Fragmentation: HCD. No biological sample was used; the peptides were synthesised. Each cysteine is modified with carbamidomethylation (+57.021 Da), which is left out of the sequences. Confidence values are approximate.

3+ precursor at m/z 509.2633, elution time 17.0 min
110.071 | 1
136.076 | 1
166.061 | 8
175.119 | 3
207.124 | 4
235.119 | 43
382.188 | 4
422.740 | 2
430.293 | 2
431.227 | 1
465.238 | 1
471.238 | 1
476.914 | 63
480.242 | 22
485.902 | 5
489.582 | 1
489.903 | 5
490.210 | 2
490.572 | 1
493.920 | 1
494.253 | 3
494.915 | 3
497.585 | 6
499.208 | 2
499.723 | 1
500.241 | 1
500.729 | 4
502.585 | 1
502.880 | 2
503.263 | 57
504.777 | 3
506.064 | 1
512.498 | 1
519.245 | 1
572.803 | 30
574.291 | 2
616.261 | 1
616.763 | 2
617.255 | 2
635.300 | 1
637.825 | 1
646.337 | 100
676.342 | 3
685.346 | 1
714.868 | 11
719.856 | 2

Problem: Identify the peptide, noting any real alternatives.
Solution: PHFHYNNSVVRR (99%)

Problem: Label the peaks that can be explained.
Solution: 175.119 y1, 430.293 y3, 422.740 y7(2+), 572.803 y9(2+), 646.337 y10(2+), 431.227 y10(3+), 714.868 y11(2+), 476.914 y11(3+), 235.119 b2, 382.188 b3, 519.245 b4, 676.342 b11(2+), 637.825 y10-NH3(2+), 490.210 b8-H2O(2+), 207.124 a2, 503.263 precursor-H2O(3+), 110.071 immonium H, 136.076 immonium Y